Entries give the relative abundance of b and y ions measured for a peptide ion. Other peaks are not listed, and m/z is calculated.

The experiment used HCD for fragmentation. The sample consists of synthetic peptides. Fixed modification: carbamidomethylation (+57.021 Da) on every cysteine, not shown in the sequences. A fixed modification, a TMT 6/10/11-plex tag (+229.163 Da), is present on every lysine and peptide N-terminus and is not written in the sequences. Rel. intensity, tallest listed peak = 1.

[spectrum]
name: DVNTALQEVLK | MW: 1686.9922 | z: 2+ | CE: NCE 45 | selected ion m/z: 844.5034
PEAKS
m/z:345.197; abundance:1.00; ion:b1
m/z:376.276; abundance:0.37; ion:y1
m/z:444.266; abundance:0.20; ion:b2
m/z:489.360; abundance:0.16; ion:y2
m/z:558.308; abundance:0.27; ion:b3
m/z:588.428; abundance:0.06; ion:y3
m/z:659.356; abundance:0.21; ion:b4
m/z:717.471; abundance:0.04; ion:y4
m/z:730.393; abundance:0.23; ion:b5
m/z:843.477; abundance:0.09; ion:b6
m/z:845.529; abundance:0.02; ion:y5
m/z:958.613; abundance:0.01; ion:y6
m/z:971.536; abundance:0.05; ion:b7
m/z:1100.578; abundance:0.03; ion:b8

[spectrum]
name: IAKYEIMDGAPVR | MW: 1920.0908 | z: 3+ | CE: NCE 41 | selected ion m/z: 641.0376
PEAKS
m/z:175.119; abundance:0.54; ion:y1
m/z:274.187; abundance:0.02; ion:y2
m/z:343.254; abundance:0.23; ion:b1
m/z:371.240; abundance:0.13; ion:y3
m/z:386.278; abundance:0.12; ion:b3^2+
m/z:414.291; abundance:0.11; ion:b2
m/z:442.277; abundance:0.03; ion:y4
m/z:467.810; abundance:0.07; ion:b4^2+
m/z:499.299; abundance:1.00; ion:y5
m/z:532.331; abundance:0.41; ion:b5^2+
m/z:588.873; abundance:0.15; ion:b6^2+
m/z:614.326; abundance:0.05; ion:y6
m/z:654.393; abundance:0.05; ion:b7^2+
m/z:711.907; abundance:0.20; ion:b8^2+
m/z:740.418; abundance:0.20; ion:b9^2+
m/z:745.366; abundance:0.07; ion:y7
m/z:754.411; abundance:0.02; ion:y11^2+
m/z:775.936; abundance:0.08; ion:b10^2+
m/z:789.929; abundance:0.07; ion:y12^2+
m/z:858.450; abundance:0.06; ion:y8
m/z:873.997; abundance:0.02; ion:b12^2+
m/z:987.493; abundance:0.04; ion:y9
m/z:1063.655; abundance:0.01; ion:b5
m/z:1150.556; abundance:0.04; ion:y10

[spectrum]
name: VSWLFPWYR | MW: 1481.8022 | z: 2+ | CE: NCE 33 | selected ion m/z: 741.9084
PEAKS
m/z:175.119; abundance:0.75; ion:y1
m/z:329.239; abundance:0.92; ion:b1
m/z:338.182; abundance:0.09; ion:y2
m/z:416.271; abundance:0.40; ion:b2
m/z:524.262; abundance:0.03; ion:y3
m/z:602.350; abundance:0.38; ion:b3
m/z:621.314; abundance:0.40; ion:y4
m/z:715.434; abundance:0.89; ion:b4
m/z:768.383; abundance:0.30; ion:y5
m/z:862.502; abundance:1.00; ion:b5
m/z:881.467; abundance:0.20; ion:y6
m/z:1067.546; abundance:0.17; ion:y7
m/z:1145.635; abundance:0.13; ion:b7
m/z:1154.578; abundance:0.62; ion:y8
m/z:1308.698; abundance:0.06; ion:b8

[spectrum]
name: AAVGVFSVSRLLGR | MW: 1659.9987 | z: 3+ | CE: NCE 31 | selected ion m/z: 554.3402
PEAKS
m/z:175.119; abundance:0.46; ion:y1
m/z:232.140; abundance:0.15; ion:y2
m/z:301.207; abundance:0.19; ion:b1
m/z:345.224; abundance:0.14; ion:y3
m/z:372.244; abundance:0.12; ion:b2
m/z:400.759; abundance:0.06; ion:y7^2+
m/z:458.309; abundance:0.25; ion:y4
m/z:471.313; abundance:0.20; ion:b3
m/z:517.809; abundance:0.06; ion:y9^2+
m/z:528.334; abundance:0.77; ion:b4
m/z:595.854; abundance:0.22; ion:y11^2+
m/z:602.356; abundance:0.31; ion:b10^2+
m/z:627.403; abundance:1.00; ion:b5
m/z:645.388; abundance:0.21; ion:y12^2+
m/z:658.898; abundance:0.11; ion:b11^2+
m/z:680.907; abundance:0.53; ion:y13^2+
m/z:701.442; abundance:0.09; ion:y6
m/z:715.440; abundance:0.31; ion:b12^2+
m/z:743.951; abundance:0.70; ion:b13^2+
m/z:774.471; abundance:0.24; ion:b6
m/z:861.503; abundance:0.16; ion:b7

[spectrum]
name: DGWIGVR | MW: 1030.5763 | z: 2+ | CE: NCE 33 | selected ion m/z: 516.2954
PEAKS
m/z:175.119; abundance:1.00; ion:y1
m/z:274.187; abundance:0.03; ion:y2
m/z:331.209; abundance:0.07; ion:y3
m/z:344.200; abundance:0.03; ion:y6^2+
m/z:345.197; abundance:0.85; ion:b1
m/z:402.219; abundance:0.10; ion:b2
m/z:444.293; abundance:0.10; ion:y4
m/z:588.298; abundance:0.51; ion:b3
m/z:687.394; abundance:0.94; ion:y6
m/z:701.382; abundance:0.25; ion:b4
m/z:758.403; abundance:0.71; ion:b5
m/z:857.472; abundance:0.32; ion:b6

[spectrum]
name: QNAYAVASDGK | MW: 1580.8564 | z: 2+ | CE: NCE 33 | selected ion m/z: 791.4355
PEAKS
m/z:358.229; abundance:0.31; ion:b1
m/z:376.276; abundance:0.26; ion:y1
m/z:433.297; abundance:1.00; ion:y2
m/z:472.272; abundance:0.20; ion:b2
m/z:543.309; abundance:0.28; ion:b3
m/z:548.324; abundance:0.11; ion:y3
m/z:635.356; abundance:0.22; ion:y4
m/z:706.393; abundance:0.56; ion:y5
m/z:777.409; abundance:0.37; ion:b5
m/z:805.462; abundance:0.20; ion:y6
m/z:876.499; abundance:0.46; ion:y7
m/z:947.515; abundance:0.13; ion:b7
m/z:1039.562; abundance:0.16; ion:y8
m/z:1110.599; abundance:0.12; ion:y9
m/z:1149.574; abundance:0.28; ion:b9
m/z:1206.595; abundance:0.06; ion:b10
m/z:1224.642; abundance:0.14; ion:y10

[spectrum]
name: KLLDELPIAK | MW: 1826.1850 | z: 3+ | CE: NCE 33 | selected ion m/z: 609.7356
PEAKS
m/z:294.218; abundance:0.02; ion:b1^2+
m/z:329.228; abundance:0.28; ion:y4^2+
m/z:350.760; abundance:0.04; ion:b2^2+
m/z:376.276; abundance:0.08; ion:y1
m/z:385.771; abundance:0.02; ion:y5^2+
m/z:407.302; abundance:0.09; ion:b3^2+
m/z:447.313; abundance:0.25; ion:y2
m/z:464.815; abundance:0.47; ion:b4^2+
m/z:529.337; abundance:0.68; ion:b5^2+
m/z:560.397; abundance:0.11; ion:y3
m/z:585.879; abundance:1.00; ion:b6^2+
m/z:587.428; abundance:0.01; ion:b1
m/z:634.405; abundance:0.09; ion:b7^2+
m/z:657.450; abundance:0.70; ion:y4
m/z:690.947; abundance:0.07; ion:b8^2+
m/z:726.466; abundance:0.02; ion:b9^2+
m/z:770.534; abundance:0.04; ion:y5
m/z:899.576; abundance:0.06; ion:y6
m/z:928.623; abundance:0.02; ion:b4
m/z:1014.603; abundance:0.03; ion:y7
m/z:1057.666; abundance:0.05; ion:b5
m/z:1170.750; abundance:0.07; ion:b6

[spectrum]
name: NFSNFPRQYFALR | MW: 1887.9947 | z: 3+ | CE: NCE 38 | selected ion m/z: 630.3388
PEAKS
m/z:175.119; abundance:1.00; ion:y1
m/z:288.203; abundance:0.05; ion:y2
m/z:344.213; abundance:0.19; ion:b1
m/z:359.240; abundance:0.07; ion:y3
m/z:491.282; abundance:0.17; ion:b2
m/z:506.309; abundance:0.12; ion:y4
m/z:525.796; abundance:0.12; ion:y8^2+
m/z:546.793; abundance:0.11; ion:b7^2+
m/z:578.314; abundance:0.14; ion:b3
m/z:599.330; abundance:0.05; ion:y9^2+
m/z:610.822; abundance:0.12; ion:b8^2+
m/z:656.352; abundance:0.02; ion:y10^2+
m/z:669.372; abundance:0.14; ion:y5
m/z:692.357; abundance:0.69; ion:b4
m/z:699.867; abundance:0.05; ion:y11^2+
m/z:765.888; abundance:0.30; ion:b10^2+
m/z:773.402; abundance:0.08; ion:y12^2+
m/z:797.430; abundance:0.15; ion:y6
m/z:801.407; abundance:0.36; ion:b11^2+
m/z:839.425; abundance:0.14; ion:b5
m/z:857.949; abundance:0.15; ion:b12^2+

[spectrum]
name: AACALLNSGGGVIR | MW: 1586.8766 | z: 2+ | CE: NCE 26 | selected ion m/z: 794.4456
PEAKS
m/z:175.119; abundance:0.97; ion:y1
m/z:288.203; abundance:0.09; ion:y2
m/z:301.207; abundance:1.00; ion:b1
m/z:372.244; abundance:0.69; ion:b2
m/z:444.293; abundance:0.04; ion:y4
m/z:501.314; abundance:0.06; ion:y5
m/z:532.275; abundance:0.52; ion:b3
m/z:558.336; abundance:0.18; ion:y6
m/z:603.312; abundance:0.52; ion:b4
m/z:645.368; abundance:0.28; ion:y7
m/z:716.396; abundance:0.87; ion:b5
m/z:759.411; abundance:0.60; ion:y8
m/z:829.480; abundance:0.70; ion:b6
m/z:872.495; abundance:0.58; ion:y9
m/z:943.523; abundance:0.32; ion:b7
m/z:985.579; abundance:0.42; ion:y10
m/z:1030.555; abundance:0.17; ion:b8
m/z:1056.616; abundance:0.40; ion:y11
m/z:1087.577; abundance:0.08; ion:b9
m/z:1201.620; abundance:0.23; ion:b11
m/z:1216.647; abundance:0.56; ion:y12
m/z:1287.684; abundance:0.79; ion:y13
m/z:1300.688; abundance:0.28; ion:b12
m/z:1413.772; abundance:0.35; ion:b13

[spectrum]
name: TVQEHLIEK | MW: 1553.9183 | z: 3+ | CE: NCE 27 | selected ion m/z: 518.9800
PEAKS
m/z:366.247; abundance:0.02; ion:y4^2+
m/z:376.276; abundance:0.10; ion:y1
m/z:412.727; abundance:1.00; ion:b5^2+
m/z:430.286; abundance:0.02; ion:b2
m/z:434.776; abundance:0.08; ion:y5^2+
m/z:469.269; abundance:0.67; ion:b6^2+
m/z:499.298; abundance:0.02; ion:y6^2+
m/z:505.318; abundance:0.39; ion:y2
m/z:525.811; abundance:0.23; ion:b7^2+
m/z:558.345; abundance:0.04; ion:b3
m/z:590.332; abundance:0.07; ion:b8^2+
m/z:618.402; abundance:0.48; ion:y3
m/z:687.387; abundance:0.14; ion:b4
m/z:731.486; abundance:0.15; ion:y4
m/z:824.446; abundance:0.05; ion:b5